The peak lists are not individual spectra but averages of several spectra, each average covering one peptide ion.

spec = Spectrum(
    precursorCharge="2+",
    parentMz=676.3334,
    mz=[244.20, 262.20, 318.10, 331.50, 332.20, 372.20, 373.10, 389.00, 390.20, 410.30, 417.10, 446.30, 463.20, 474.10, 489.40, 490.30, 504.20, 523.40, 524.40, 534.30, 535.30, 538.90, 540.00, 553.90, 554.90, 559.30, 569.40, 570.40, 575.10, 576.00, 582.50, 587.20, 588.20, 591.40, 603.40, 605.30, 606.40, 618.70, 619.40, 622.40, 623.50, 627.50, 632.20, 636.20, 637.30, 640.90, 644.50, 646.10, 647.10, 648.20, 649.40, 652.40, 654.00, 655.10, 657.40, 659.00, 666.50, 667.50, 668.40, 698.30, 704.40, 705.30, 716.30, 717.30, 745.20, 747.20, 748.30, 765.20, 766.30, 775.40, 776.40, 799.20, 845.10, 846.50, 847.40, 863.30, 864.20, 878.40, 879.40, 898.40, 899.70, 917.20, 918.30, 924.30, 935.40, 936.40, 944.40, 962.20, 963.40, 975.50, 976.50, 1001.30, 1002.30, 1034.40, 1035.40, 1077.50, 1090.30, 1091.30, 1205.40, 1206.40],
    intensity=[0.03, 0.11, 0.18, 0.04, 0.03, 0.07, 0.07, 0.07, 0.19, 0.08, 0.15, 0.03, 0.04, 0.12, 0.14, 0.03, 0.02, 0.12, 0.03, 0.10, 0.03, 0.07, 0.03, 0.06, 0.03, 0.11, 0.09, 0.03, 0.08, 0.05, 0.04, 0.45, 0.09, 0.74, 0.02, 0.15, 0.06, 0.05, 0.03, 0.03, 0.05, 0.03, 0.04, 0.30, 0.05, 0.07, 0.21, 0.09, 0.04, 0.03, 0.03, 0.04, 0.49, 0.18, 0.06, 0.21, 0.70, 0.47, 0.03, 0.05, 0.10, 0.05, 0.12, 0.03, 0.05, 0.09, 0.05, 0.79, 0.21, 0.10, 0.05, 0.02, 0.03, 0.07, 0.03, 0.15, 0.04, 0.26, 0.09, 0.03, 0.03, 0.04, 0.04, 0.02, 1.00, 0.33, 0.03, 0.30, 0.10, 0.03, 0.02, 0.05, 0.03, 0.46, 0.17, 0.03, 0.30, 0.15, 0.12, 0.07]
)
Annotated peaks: 390.20 -> y3 +QDK | 636.20 -> y5 +M[+15.9949]V | 765.20 -> y6 +E | 878.40 -> y7 +I | 935.40 -> y8 +G | 1034.40 -> y9 +V | 591.40 -> y10^2 +M[+15.9949] | 318.10 -> b3 +GLM[+15.9949] | 417.10 -> b4 +V | 474.10 -> b5 +G | 587.20 -> b6 +I | 716.30 -> b7 +E | 863.30 -> b8 +M[+15.9949] | 1090.30 -> b10 +VQ | 1205.40 -> b11 +D | 747.20 -> y6-H2O | 698.30 -> b7-H2O | 944.40 -> b9-H2O | 588.20 -> b6+i | 637.30 -> y5+i | 717.30 -> b7+i | 766.30 -> y6+i | 864.20 -> b8+i | 879.40 -> y7+i | 936.40 -> y8+i | 1035.40 -> y9+i | 1091.30 -> b10+i | 1206.40 -> b11+i
Best match: GLM[+15.9949]VGIEM[+15.9949]VQDK (0.99)
Theoretical neutral mass: 1350.6523 Da
Intensity explained: 53%
Cleavages seen: 10 of 11
Species: Rattus norvegicus

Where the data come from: The sample was obtained from Rattus norvegicus. Precursor fragmentation: CID. Fragments were measured at unit resolution, so match them within 0.5 m/z.